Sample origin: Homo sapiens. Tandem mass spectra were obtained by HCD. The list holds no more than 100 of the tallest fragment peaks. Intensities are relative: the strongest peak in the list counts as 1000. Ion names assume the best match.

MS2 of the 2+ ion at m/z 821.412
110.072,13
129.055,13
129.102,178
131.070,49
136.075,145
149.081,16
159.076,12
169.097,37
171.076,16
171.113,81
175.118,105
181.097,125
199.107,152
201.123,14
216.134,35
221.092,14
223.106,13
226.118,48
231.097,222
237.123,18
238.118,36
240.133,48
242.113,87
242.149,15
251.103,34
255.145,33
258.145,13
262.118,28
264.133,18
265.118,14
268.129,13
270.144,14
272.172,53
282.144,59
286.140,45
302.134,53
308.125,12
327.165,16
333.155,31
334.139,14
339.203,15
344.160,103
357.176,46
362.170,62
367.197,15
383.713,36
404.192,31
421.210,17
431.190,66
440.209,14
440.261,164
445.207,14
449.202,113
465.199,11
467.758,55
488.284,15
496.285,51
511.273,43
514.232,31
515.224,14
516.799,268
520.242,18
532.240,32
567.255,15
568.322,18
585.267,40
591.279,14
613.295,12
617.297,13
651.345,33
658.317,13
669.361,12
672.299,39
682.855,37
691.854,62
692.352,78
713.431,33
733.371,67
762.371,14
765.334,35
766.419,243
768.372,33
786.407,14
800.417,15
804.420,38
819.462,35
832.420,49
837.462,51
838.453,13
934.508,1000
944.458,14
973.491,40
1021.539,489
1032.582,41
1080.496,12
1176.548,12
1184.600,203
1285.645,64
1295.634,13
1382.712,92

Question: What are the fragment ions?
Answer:
  175.118 y1
  272.172 y2
  440.261 y4
  568.322 y5
  669.361 y6
  766.419 y7
  837.462 y8
  934.508 y9
  467.758 y9++
  1021.539 y10
  511.273 y10++
  1184.600 y11
  1285.645 y12
  1382.712 y13
  691.854 y13++
  159.076 b2
  357.176 b4
  255.145 y2-NH3
  682.855 y13-H2O++
  733.371 y14-H2O++
  242.113 b3-H2O
  440.209 b5-H2O
  169.097 internal PA
  171.113 internal TP-CO
  181.097 internal TP-H2O
  199.107 internal TP
  223.106 internal YS-CO
  226.118 internal QP
  237.123 internal TY-CO
  251.103 internal YS
  265.118 internal TY
  268.129 internal STP-H2O
  270.144 internal APT
  286.140 internal STP
  327.165 internal PTQ
  344.160 internal PTY-H2O
  362.170 internal PTY
  367.197 internal PAPT
  449.202 internal PTYS
  136.075 imm Y
  692.352 y13++ iso1

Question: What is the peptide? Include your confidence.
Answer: ASTPTYSPAPTQPAPR
Certainty: 99%

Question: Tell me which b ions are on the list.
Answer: b2 and b4.